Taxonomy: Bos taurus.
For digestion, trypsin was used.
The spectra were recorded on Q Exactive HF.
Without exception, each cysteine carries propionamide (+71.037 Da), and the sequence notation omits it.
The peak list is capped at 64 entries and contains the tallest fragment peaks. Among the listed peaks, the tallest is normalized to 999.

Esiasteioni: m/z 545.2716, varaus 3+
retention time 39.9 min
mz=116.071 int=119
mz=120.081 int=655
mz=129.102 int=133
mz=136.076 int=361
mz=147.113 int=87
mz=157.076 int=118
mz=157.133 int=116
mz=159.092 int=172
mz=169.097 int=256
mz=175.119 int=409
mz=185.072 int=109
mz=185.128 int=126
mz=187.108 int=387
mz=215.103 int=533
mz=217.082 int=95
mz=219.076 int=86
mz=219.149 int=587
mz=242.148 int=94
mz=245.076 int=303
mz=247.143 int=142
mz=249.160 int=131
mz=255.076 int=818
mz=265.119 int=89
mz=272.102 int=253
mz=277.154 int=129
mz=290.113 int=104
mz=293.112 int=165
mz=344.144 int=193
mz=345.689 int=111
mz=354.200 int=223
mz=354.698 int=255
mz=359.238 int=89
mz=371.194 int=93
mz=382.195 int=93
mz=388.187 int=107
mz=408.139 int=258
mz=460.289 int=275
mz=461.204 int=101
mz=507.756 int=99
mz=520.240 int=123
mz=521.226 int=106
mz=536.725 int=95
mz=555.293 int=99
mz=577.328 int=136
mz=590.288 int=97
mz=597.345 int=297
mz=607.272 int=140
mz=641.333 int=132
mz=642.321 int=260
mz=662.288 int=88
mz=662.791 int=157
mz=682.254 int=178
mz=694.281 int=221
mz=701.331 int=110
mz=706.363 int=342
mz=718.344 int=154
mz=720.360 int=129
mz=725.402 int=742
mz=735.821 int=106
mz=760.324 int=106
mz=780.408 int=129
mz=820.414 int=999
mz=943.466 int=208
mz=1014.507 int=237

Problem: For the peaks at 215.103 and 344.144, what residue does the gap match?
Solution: Gap of 129.041 observed, consistent with residue mass 129.043 for glutamate (E).

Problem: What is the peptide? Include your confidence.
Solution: VDEYLAW[Dioxidation]QHTALR (0.90)

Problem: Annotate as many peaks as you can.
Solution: 136.076 is imm Y, 159.092 is imm W, 175.119 is y1, 187.108 is a2, 215.103 is b2, 344.144 is b3, 354.200 is y6-H2O++, 359.238 is y3, 408.139 is int DEY, 460.289 is y4, 507.756 is y8++, 521.226 is int DEYL, 555.293 is y9-H2O++, 597.345 is y5, 725.402 is y6, 943.466 is y7, 1014.507 is y8

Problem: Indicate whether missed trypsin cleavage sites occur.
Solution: There are none.

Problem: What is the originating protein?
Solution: Glutathione S-transferase theta-1 (GSTT1, Q2NL00), residues 95 to 107.

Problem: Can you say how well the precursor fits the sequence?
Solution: m/z calculated: 545.2705. Resulting error: +2.0 ppm.

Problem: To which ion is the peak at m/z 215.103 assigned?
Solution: The m/z 215.103 peak is b2, meaning the first 2 residues (VD), charge 1+.